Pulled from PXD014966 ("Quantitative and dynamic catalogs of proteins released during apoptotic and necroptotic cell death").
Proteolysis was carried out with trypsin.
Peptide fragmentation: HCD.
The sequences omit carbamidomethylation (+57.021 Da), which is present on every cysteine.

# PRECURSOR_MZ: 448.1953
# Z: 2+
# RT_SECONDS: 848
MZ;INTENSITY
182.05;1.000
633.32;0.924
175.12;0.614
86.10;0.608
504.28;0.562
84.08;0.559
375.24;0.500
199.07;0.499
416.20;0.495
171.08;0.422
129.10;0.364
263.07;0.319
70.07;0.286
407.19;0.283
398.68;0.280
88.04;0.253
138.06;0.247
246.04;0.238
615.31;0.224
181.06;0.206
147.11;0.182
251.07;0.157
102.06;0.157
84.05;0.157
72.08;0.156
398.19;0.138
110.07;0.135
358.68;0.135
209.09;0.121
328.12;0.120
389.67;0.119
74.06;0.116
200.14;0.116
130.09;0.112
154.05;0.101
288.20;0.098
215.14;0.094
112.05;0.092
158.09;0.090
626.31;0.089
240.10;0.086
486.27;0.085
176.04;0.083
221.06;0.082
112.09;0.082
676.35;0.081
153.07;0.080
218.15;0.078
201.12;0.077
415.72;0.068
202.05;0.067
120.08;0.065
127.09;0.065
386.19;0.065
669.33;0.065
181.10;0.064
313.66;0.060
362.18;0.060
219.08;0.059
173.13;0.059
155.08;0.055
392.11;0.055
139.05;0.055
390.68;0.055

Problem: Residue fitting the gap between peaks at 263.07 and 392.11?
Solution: A difference of 129.04 is observed; it matches glutamate (E), residue mass 129.04.

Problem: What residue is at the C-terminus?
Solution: It is arginine (R).

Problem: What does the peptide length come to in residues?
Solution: Number of residues: 7.

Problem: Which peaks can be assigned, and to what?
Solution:
y1 +R	175.12
y2 +I	288.20
y3 +S	375.24
y4 +E	504.28
y5 +E	633.32
y6²⁺ +M[+15.9949]	390.68
b2 +DM[+15.9949]	263.07
b3 +E	392.11
y1-NH3	158.09
y4-H2O	486.27
y5-H2O	615.31
y6-CH4SO²⁺	358.68
b2-CH4SO	199.07
b3-CH4SO	328.12
a1	88.04
p-CH4SO²⁺	416.20
immonium E-H2O	84.05
immonium L/I	86.10
immonium E	102.06
immonium R-NH3	112.09

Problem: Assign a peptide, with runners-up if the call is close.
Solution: DM[+15.9949]EESIR
Reliability: near certain

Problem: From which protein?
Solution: Glucosidase 2 subunit beta (PRKCSH, P14314), residues 386 to 392.

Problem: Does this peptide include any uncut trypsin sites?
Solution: No, none.